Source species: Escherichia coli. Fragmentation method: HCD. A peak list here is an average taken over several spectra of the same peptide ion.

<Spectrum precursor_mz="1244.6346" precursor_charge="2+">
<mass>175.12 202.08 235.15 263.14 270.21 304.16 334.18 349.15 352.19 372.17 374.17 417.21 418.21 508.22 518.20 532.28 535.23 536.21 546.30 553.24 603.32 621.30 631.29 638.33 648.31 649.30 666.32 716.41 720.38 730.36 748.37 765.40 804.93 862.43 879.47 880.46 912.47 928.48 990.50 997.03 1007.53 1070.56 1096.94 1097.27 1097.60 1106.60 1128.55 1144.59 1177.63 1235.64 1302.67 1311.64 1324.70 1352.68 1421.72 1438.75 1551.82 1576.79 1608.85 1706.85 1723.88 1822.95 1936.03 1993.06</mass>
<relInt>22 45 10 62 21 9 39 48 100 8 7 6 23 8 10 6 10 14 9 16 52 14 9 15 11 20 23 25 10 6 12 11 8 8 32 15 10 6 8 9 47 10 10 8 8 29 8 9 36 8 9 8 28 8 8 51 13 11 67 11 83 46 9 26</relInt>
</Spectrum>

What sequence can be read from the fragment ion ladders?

Precursor neutral mass is 2487.255 Da (m/z 1244.6346, charge state 2+).

Reading the y ions from the C-terminus, with water plus a proton (19.018) as the start:
y1 175.12: +156.10 = R
y2 304.16: +129.04 = E
y3 418.21: +114.05 = N
y4 546.30: +128.09 = K
y5 603.32: +57.02 = G
y6 716.41: +113.09 = L/I
y7 879.47: +163.06 = Y
y8 1007.53: +128.06 = Q
y9 1106.60: +99.07 = V
y10 1177.63: +71.03 = A
y11 1324.70: +147.07 = F
y12 1438.75: +114.05 = N
y13 1551.82: +113.07 = L/I
y14 1608.85: +57.03 = G
y15 1723.88: +115.03 = D
y16 1822.95: +99.07 = V
y17 1936.03: +113.08 = L/I
y18 1993.06: +57.03 = G
Gap between the last y ion and the whole peptide (MH+): 495.20 = a stretch that the mass alone does not identify

Reading from the N-terminal end, the b series starts at a proton (1.007):
b2 202.08: +201.07 = a gap consistent with N + S
b3 349.15: +147.07 = F
b5 553.24: +204.09 = a gap consistent with F + G
b6 666.32: +113.08 = L/I
b7 765.40: +99.08 = V
b(n) 1311.64: +546.24 = a stretch that the mass alone does not identify

Across the two ladders, b 349.15 to the complement of y 1993.06: 147.06 = F

That gives {201.07}FFGLVDGLNFAVQYLGKNER; these steps do not settle the rest. L is written for L/I.

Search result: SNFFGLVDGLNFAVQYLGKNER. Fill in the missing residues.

201.07: SN, 201.075 by calculation
Total: 2487.255 Da calculated, 2487.255 Da from the precursor.

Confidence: high
Identified fragments: [(175.12, "y1"), (202.08, "b2"), (304.16, "y2"), (334.18, "internal-YLG"), (349.15, "b3"), (418.21, "y3"), (535.23, "b5-H2O"), (536.21, "b5-NH3"), (546.30, "y4"), (553.24, "b5"), (603.32, "y5"), (638.33, "a6"), (648.31, "b6-H2O"), (649.30, "b6-NH3"), (666.32, "b6"), (716.41, "y6"), (748.37, "b7-NH3"), (765.40, "b7"), (804.93, "y14²⁺"), (879.47, "y7"), (880.46, "y7+i"), (990.50, "y8-NH3"), (997.03, "y18²⁺"), (1007.53, "y8"), (1070.56, "y19²⁺"), (1106.60, "y9"), (1177.63, "y10"), (1235.64, "precursor-H2O²⁺"), (1311.64, "b12"), (1324.70, "y11"), (1421.72, "y12-NH3"), (1438.75, "y12"), (1551.82, "y13"), (1608.85, "y14"), (1706.85, "y15-NH3"), (1723.88, "y15"), (1822.95, "y16"), (1936.03, "y17"), (1993.06, "y18")]